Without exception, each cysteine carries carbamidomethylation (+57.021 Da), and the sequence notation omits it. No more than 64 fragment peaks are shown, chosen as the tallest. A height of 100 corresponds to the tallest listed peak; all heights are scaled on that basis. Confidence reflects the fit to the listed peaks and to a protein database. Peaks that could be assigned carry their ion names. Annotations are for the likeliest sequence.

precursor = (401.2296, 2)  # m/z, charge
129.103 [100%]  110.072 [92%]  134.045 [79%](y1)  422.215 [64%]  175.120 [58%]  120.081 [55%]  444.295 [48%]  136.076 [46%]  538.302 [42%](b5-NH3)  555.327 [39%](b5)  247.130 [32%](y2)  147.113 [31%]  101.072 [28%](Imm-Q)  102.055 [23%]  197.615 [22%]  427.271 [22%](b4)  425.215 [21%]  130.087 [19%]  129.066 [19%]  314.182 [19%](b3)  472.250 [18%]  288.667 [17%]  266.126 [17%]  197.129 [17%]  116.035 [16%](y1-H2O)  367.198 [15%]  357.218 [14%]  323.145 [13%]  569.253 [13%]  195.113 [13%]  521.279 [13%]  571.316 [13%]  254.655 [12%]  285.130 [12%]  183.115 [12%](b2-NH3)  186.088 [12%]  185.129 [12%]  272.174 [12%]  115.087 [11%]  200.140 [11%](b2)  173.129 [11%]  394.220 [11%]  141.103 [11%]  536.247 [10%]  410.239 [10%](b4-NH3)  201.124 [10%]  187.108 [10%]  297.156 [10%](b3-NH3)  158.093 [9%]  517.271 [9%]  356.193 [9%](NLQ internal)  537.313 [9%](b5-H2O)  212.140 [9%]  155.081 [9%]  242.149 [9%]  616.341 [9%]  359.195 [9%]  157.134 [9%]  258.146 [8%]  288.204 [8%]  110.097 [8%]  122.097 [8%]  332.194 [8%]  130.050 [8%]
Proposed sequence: KANLQID, 98%
Modifications: none | Mass error: +6.8 ppm | Intensity explained: 25% | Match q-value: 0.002 | Source protein: Myosin-9 (MYH9, P35579) | Protein positions: 1754-1760 | Peptide ends: one end was not made by the enzyme | Stretches of unproven order: K1-A2

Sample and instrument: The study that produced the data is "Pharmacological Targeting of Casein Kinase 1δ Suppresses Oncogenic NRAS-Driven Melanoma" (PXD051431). The analysed material came from Homo sapiens. Sample details: strain: SK-MEL-103; material: cells; treatment: bait: FLAG-S-NRAS Q61R; extract: tandem affinity purification (anti-FLAG then S-protein). Digested with trypsin. Spectra were recorded on Q Exactive using HCD fragmentation.